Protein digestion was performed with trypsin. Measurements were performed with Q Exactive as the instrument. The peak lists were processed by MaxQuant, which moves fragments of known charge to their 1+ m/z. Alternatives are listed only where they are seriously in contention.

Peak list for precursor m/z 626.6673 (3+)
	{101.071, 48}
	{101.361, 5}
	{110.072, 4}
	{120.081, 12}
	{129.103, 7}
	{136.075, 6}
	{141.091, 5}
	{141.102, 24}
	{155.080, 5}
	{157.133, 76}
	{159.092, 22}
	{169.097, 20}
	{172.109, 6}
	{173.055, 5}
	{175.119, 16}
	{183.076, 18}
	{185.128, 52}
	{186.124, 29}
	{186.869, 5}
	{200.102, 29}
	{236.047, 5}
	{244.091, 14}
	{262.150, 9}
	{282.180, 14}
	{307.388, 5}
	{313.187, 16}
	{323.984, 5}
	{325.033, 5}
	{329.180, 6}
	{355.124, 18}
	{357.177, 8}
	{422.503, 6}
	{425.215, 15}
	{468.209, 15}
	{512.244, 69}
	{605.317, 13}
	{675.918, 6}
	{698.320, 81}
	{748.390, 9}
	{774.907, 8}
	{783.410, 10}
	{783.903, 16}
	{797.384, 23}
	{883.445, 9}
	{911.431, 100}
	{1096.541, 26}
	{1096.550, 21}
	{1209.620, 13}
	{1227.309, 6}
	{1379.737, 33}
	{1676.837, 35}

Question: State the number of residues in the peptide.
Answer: 16 residues long.

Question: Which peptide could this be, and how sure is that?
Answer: LAQADGLLK(+57.02)NVWSYSR
Certainty: 0.90

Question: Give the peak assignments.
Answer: 101.07: imm Q; 136.08: imm Y; 157.13: a2; 159.09: imm W; 172.11: int AQ-CO; 173.06: int DG; 175.12: y1; 185.13: b2; 200.10: int AQ; 244.09: int ADG; 262.15: y2; 313.19: b3; 357.18: int ADGL; 425.22: y3; 512.24: y4; 605.32: y9^2; 698.32: y5; 774.91: y13-NH3^2; 783.41: y13^2; 797.38: y6; 911.43: y7; 1096.55: y8; 1209.62: y9; 1379.74: y11; 1676.84: y14-NH3

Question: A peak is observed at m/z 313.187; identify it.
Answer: The peak at m/z 313.187 is b3: the first 3 residues (LAQ), charge 1+.